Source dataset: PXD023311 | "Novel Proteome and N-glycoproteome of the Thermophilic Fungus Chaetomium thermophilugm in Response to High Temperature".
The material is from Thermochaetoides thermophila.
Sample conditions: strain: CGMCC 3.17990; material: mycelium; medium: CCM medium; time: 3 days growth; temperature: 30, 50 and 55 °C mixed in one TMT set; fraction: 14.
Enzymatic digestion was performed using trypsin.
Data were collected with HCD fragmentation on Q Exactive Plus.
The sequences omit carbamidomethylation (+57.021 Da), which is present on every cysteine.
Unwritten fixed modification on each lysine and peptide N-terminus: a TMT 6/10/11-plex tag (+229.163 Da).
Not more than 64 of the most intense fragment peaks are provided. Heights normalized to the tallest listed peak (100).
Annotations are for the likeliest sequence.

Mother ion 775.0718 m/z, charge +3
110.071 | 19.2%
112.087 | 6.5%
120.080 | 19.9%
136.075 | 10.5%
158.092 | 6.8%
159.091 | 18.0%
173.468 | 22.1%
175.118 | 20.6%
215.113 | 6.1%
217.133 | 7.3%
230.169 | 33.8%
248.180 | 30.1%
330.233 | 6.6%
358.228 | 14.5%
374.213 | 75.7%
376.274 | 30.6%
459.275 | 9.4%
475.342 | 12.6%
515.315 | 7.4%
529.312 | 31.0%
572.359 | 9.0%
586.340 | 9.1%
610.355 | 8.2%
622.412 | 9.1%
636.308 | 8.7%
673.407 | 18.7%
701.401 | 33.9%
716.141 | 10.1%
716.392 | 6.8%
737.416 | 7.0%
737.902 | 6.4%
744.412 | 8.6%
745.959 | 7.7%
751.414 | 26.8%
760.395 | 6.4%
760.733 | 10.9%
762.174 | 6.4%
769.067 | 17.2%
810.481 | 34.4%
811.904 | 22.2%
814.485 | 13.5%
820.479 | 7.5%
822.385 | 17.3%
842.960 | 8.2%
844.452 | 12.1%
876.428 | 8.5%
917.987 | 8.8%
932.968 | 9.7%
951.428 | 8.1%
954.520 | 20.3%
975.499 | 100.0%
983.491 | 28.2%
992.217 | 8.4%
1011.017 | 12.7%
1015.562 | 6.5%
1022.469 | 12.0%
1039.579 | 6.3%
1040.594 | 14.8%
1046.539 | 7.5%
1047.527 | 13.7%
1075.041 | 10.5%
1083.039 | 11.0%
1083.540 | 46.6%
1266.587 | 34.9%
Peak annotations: 112.09 [imm. R-NH3], 120.08 [imm. F], 158.09 [y1-NH3], 159.09 [imm. W], 175.12 [y1], 215.11 [y2-NH3], 230.17 [intact tag], 330.23 [a1], 358.23 [b1], 374.21 [y4], 459.28 [b2], 529.31 [b7 2+], 572.36 [b3], 636.31 [y6], 673.41 [a4], 701.40 [b4], 751.41 [b11 2+], 769.07 [prec-H2O 3+], 811.90 [y14 2+], 814.49 [b5], 822.39 [y7], 844.45 [b12 2+], 876.43 [y15 2+], 917.99 [b13 2+], 932.97 [y16 2+], 951.43 [y8], 975.50 [b14 2+], 983.49 [y17 2+], 1011.02 [b15 2+], 1022.47 [y9], 1040.59 [b7-NH3], 1046.54 [b16 2+], 1075.04 [b17 2+], 1266.59 [y11]
Interpretation: QTIEISRPFAEWFDAAGR - 99%
Modified residues: only the fixed ones | Matched intensity: 63% | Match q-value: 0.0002 | Neutral mass: 2322.194 Da